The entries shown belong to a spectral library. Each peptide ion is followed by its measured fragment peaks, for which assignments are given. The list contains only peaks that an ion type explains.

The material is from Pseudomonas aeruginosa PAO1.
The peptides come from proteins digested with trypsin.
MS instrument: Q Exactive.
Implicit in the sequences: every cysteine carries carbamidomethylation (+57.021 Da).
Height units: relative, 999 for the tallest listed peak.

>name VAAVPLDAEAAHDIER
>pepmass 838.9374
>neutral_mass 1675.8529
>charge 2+
m/z	int	annotation
143.12	158	a(2)
171.11	272	b(2)
175.12	112	y(1)
183.15	48	int(PL-CO)
197.13	46	int(VP)
211.15	22	int(PL)
242.15	761	b(3)
313.22	196	a(4)
326.17	36	int(PLD)
341.22	46	b(4)
417.25	29	y(3)
526.25	27	int(PLDAE)
532.28	27	y(4)
620.30	34	y(11)^2
668.83	446	y(12)^2
718.36	41	y(13)^2
740.37	35	y(6)
811.41	44	y(7)
940.45	78	y(8)
1011.48	131	y(9)
1126.51	172	y(10)
1239.59	45	y(11)
1336.65	999	y(12)
ID confidence: 99%

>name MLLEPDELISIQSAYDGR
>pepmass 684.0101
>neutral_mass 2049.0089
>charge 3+
m/z	int	annotation
175.12	269	y(1)
217.14	569	a(2)
232.14	580	y(2)
245.13	387	b(2)
342.13	236	int(EPD)
347.17	141	y(3)
358.21	147	b(3)
389.67	143	y(7)-H2O^2
455.21	364	int(LEPD)
487.26	206	b(4)
510.23	313	y(4)
581.27	315	y(5)
668.30	999	y(6)
676.34	138	y(12)^2
699.33	138	b(6)
778.35	136	y(7)-H2O
779.33	426	y(7)-NH3
796.36	897	y(7)
828.38	385	b(7)
909.44	413	y(8)
941.46	396	b(8)
996.47	740	y(9)
1109.56	145	y(10)
1123.56	147	b(10)-H2O
ID confidence: 99%

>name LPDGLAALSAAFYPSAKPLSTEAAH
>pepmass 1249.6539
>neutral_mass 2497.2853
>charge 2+
m/z	int	annotation
227.11	98	y(2)
270.11	57	int(PDG)
355.20	68	a(4)
383.19	184	b(4)
384.22	86	int(PSAK)
454.23	98	int(PDGLA)
468.28	93	a(5)
496.28	78	b(5)
525.27	265	int(PDGLAA)
539.31	65	a(6)
567.32	212	b(6)
610.35	191	a(7)
615.27	87	y(6)
620.34	63	b(7)-H2O
638.35	514	b(7)
751.43	226	b(8)
825.41	593	y(8)
838.46	61	b(9)
953.51	84	y(9)
980.53	80	b(11)
1111.59	72	y(11)
1208.63	999	y(12)
1241.14	76	p-NH3^2
1290.67	99	b(13)
1371.70	426	y(13)
1518.75	316	y(14)
1589.79	309	y(15)
1660.83	218	y(16)
1747.86	513	y(17)
1748.86	676	y(17) isotope
1860.93	241	y(18)
1861.94	346	y(18) isotope
1931.97	193	y(19)
ID confidence: 99%

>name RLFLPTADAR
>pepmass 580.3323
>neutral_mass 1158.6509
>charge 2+
m/z	int	annotation
86.10	240	immonium L/I
112.09	34	immonium R-NH3
120.08	94	immonium F
157.11	29	y(1)-H2O
158.09	18	y(1)-NH3
175.12	131	y(1)
229.13	35	y(2)-NH3
246.16	999	y(2)
530.35	44	b(4)
571.82	118	p-NH3^2
630.32	41	y(6)
890.47	32	y(8)
897.49	48	b(8)-NH3
914.51	603	b(8)
985.54	17	b(9)
1003.56	47	y(9)
ID confidence: 99%

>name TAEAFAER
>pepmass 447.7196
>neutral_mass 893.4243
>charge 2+
m/z	int	annotation
74.06	237	a(1)
84.04	133	immonium E-H2O
102.06	145	immonium E
112.09	32	immonium R-NH3
120.08	135	immonium F
145.10	999	a(2)
155.08	98	b(2)-H2O
173.09	666	b(2)
175.12	296	y(1)
183.08	63	int(AE-H2O)
201.09	132	int(AE)
261.64	46	y(4)^2
272.12	37	int(AEA)
284.12	19	b(3)-H2O
302.13	108	b(3)
304.16	63	y(2)
358.17	32	y(3)-NH3
375.20	189	y(3)
522.27	249	y(4)
593.30	381	y(5)
704.33	52	y(6)-H2O
722.35	360	y(6)
793.39	41	y(7)
ID confidence: 99%

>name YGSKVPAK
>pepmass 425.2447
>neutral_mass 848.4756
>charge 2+
m/z	int	annotation
70.07	213	immonium P
84.08	224	immonium K-NH3
129.10	391	y(1)-H2O
130.09	271	y(1)-NH3
136.08	999	immonium Y
147.11	375	y(1)
218.15	73	y(2)
221.09	67	b(2)
315.20	550	y(3)
343.71	238	y(7)^2
372.23	74	int(GSKV)
414.27	103	y(4)
535.29	65	b(5)
686.42	104	y(7)
ID confidence: 99%